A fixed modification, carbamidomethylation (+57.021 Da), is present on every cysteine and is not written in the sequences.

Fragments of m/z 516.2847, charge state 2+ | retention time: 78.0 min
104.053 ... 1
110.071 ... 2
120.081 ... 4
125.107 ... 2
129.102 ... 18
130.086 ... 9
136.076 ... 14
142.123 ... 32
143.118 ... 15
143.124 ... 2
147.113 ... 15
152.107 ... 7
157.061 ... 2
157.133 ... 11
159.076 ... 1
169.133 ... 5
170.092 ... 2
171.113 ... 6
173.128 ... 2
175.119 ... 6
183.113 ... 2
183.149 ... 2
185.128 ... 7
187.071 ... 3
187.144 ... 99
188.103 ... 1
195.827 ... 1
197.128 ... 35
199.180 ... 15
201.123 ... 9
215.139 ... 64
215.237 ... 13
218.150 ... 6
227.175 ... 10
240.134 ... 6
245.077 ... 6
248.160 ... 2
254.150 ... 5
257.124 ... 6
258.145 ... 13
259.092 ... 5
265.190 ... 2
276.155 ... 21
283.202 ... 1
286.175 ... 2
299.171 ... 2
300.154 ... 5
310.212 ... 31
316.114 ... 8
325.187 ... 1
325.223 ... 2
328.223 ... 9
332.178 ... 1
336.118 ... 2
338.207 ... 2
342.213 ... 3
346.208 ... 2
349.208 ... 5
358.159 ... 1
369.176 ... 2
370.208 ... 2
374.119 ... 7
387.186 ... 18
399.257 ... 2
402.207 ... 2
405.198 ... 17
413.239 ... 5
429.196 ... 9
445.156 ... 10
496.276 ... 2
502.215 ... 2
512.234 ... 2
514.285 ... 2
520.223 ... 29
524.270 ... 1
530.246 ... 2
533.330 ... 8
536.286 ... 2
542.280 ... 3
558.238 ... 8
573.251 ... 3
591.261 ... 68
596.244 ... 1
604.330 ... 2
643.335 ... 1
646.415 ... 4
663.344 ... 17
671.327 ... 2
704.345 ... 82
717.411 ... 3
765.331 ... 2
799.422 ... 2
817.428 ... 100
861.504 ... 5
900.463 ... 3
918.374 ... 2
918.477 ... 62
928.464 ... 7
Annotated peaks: y1 +K at 147.113; y2 +E at 276.155; y3 +E at 405.198; y4 +D at 520.223; y5 +A at 591.261; y6 +L at 704.345; y7 +L at 817.428; y8 +T at 918.477; b2 +IT at 215.139; b3 +L at 328.223; y1-H2O at 129.102; y1-NH3 at 130.086; y2-H2O at 258.145; y3-H2O at 387.186; y4-H2O at 502.215; y5-H2O at 573.251; y7-H2O at 799.422; y8-H2O at 900.463; b2-H2O at 197.128; b3-H2O at 310.212; a2 at 187.144; int(LA-CO) at 157.133; int(AD-CO) at 159.076; int(LA) at 185.128; int(AD) at 187.071; int(LL-CO) at 199.180; int(LL) at 227.175; int(DE) at 245.077; int(EE) at 259.092; int(LAD) at 300.154; int(ADE) at 316.114; int(DEE) at 374.119; int(TLLA) at 399.257; int(LLAD) at 413.239; int(LADE) at 429.196; int(ADEE) at 445.156
Best candidate: ITLLADEEK (near certain)
Elemental formula: C45H78N10O17
Monoisotopic mass: 1030.5546 Da
Precursor mass error: +0.2 ppm
Share of listed intensity explained: 75%
Cleavages seen: 8 of 8
Observed mass: 1030.555 Da

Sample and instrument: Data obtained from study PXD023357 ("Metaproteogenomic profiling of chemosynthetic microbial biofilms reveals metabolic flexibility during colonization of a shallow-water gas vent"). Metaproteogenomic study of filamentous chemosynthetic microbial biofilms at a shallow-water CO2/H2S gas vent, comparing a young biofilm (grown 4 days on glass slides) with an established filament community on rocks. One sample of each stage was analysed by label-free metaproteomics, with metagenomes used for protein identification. Recorded for this sample: organism: microbial mat metagenome (Epsilon- and Gammaproteobacteria); material: filamentous microbial biofilm; setting: shallow-water marine gas vent, about 3 m depth; extract: total protein, Laemmli buffer and urea, in-gel trypsin digest; method: label-free nanoLC-MS/MS, C18, Q Exactive HF, data-dependent acquisition. Protease: trypsin.